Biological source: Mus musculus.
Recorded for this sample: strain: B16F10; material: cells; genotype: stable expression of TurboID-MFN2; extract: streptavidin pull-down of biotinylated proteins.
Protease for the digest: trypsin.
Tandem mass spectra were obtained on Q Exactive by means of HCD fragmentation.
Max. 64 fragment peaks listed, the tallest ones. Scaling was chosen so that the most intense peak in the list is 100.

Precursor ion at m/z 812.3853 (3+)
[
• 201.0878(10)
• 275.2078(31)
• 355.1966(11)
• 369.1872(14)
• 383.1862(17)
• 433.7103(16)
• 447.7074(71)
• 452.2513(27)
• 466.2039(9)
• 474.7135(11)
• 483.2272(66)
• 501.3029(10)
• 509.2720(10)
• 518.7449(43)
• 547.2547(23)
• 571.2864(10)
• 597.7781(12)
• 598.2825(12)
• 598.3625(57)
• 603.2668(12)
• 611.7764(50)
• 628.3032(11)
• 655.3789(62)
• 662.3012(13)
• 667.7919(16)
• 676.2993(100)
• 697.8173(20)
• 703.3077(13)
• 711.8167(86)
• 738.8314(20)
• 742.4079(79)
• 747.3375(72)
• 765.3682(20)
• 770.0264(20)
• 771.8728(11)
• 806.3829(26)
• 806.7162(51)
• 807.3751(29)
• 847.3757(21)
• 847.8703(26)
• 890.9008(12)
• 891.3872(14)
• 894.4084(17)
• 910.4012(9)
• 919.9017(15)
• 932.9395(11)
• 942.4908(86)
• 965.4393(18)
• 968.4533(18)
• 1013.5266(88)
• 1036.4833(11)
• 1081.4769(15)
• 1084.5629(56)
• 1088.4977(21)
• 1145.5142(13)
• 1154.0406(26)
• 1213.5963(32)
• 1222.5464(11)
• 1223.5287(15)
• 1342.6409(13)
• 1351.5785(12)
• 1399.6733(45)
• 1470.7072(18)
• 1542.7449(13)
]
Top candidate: KNQEAGHEAAGEEAAEASGPPEKK
Assignment confidence: high, 99%
Modifications: none | Molecular formula: C100H159N31O40 | Matched intensity: 86% | Backbone bonds with an ion: 18 of 23 | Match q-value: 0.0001 | Protein match: Cell growth-regulating nucleolar protein (Lyar, Q08288) | Neutral mass: 2434.134 Da | Residues whose order the peaks leave open: N2-E4, E16-A17, P21-E22
Assigned peaks: 201.09: int EA, 275.21: y(2), 355.20: int PEK, 383.19: b(7)^2+, 447.71: b(8)^2+, 452.25: int PPEK, 474.71: b(9)-NH3^2+, 483.23: b(9)^2+, 501.30: y(4), 518.74: b(10)^2+, 547.25: b(11)^2+, 571.29: b(5), 598.36: y(5), 603.27: b(12)-NH3^2+, 611.78: b(12)^2+, 628.30: b(6), 655.38: y(6), 667.79: b(13)-NH3^2+, 676.30: b(13)^2+, 703.31: b(14)-NH3^2+, 711.82: b(14)^2+, 742.41: y(7), 747.34: b(15)^2+, 765.37: b(7), 806.38: precursor-H2O^3+, 806.72: precursor-NH3^3+, 847.38: b(17)^2+, 847.87: b(17)^2+ isotope, 890.90: b(18)^2+, 894.41: b(8), 910.40: b(19)-H2O^2+, 932.94: y(19)^2+, 942.49: y(9), 965.44: b(9), 968.45: y(20)^2+, 1013.53: y(10), 1036.48: b(10), 1084.56: y(11), 1088.50: y(22)-NH3^2+, 1145.51: y(23)-NH3^2+, 1154.04: y(23)^2+, 1213.60: y(12), 1222.55: b(12), 1342.64: y(13), 1351.58: b(13), 1399.67: y(14), 1470.71: y(15)